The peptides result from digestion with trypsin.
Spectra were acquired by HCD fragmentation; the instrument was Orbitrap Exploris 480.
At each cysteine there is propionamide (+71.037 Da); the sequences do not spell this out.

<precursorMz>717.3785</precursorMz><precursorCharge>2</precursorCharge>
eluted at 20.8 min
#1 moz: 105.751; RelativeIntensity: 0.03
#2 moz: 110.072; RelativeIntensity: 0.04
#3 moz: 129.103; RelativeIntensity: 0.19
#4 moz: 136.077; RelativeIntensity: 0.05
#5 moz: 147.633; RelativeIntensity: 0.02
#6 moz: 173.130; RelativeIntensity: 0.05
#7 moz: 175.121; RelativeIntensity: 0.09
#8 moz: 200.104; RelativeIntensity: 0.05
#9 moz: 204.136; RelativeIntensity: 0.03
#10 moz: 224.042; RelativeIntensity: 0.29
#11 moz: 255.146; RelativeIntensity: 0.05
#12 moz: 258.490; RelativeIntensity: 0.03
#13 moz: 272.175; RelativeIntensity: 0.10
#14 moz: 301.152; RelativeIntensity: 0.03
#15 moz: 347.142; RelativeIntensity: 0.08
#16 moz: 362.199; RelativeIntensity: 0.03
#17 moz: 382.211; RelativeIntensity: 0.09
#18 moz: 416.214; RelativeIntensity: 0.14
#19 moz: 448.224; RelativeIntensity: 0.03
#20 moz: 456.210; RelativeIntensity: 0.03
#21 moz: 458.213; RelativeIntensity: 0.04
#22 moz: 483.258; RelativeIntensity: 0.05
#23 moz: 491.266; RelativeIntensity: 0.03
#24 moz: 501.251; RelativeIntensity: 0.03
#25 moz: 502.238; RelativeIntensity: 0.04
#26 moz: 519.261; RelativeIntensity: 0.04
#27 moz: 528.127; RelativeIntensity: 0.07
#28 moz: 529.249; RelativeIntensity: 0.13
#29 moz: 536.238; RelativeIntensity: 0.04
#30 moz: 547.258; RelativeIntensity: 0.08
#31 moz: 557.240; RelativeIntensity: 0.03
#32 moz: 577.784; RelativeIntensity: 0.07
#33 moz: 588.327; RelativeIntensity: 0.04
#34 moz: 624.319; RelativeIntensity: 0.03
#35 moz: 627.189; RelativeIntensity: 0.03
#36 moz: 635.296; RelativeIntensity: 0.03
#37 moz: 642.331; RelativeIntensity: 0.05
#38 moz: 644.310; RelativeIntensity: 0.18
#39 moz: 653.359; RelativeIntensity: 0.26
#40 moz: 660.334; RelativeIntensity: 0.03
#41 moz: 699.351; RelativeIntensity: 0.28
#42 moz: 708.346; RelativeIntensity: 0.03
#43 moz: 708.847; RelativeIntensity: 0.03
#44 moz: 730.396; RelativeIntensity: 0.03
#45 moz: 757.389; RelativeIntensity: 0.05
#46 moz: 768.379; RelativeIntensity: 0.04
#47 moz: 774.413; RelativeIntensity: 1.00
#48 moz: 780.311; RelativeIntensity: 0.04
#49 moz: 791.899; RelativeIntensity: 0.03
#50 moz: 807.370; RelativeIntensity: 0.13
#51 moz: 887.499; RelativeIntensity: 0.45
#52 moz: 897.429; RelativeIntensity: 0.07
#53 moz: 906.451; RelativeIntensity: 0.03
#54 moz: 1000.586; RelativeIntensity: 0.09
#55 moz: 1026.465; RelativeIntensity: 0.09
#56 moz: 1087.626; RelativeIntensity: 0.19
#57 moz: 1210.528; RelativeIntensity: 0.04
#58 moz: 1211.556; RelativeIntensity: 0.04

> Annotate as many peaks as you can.
  774.413 y8
  887.499 y9
  1087.626 y11
  529.249 b6-H2O
  1000.586 y10
  175.121 y1
  347.142 b4
  547.258 b6
  483.258 b6-CH4SO
  757.389 b8
  200.104 b3
  642.331 b7-H2O
  519.261 a6
  660.334 b7
  301.152 int. TGAA

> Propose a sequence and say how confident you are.
AAGM(+15.99)SIIPTTTGAAR
Confidence: 99%
Not ruled out: none found

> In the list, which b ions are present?
b3, b4, b6, b7 and b8.

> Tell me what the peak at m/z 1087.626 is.
What appears at m/z 1087.626 is y11, namely the last 11 residues (SIIPTTTGAAR), charge 1+.

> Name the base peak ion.
At m/z 774.413: y8, corresponding to the last 8 residues (PTTTGAAR), charge 1+.